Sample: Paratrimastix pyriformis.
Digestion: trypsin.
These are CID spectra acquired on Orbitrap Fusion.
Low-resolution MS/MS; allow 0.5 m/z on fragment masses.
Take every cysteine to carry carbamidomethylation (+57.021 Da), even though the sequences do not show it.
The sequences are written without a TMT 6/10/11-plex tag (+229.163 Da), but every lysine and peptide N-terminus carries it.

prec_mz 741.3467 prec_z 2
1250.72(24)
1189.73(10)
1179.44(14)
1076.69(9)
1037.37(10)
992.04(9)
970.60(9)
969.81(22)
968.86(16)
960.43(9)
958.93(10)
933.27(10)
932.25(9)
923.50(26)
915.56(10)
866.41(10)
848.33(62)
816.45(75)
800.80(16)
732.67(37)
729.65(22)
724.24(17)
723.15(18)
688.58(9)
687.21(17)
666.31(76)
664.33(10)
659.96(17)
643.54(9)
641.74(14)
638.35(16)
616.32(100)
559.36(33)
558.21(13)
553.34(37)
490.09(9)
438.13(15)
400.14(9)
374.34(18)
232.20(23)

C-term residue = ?
Arginine (R)

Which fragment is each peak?
374.34 -> y3 +QAR, 559.36 -> y5 +NA, 688.58 -> y6 +E, 848.33 -> y7 +C, 923.50 -> b5, 1037.37 -> b6 +N, 616.32 -> b3-H2O, 732.67 -> prec-H2O++

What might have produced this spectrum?
CLMCENAQAR (near certain)

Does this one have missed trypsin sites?
Missed cleavages: none.

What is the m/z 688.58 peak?
You are looking at y6 at m/z 688.58, which corresponds to the last 6 residues (ENAQAR), charge 1+.

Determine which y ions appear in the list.
y3, y5, y6 and y7.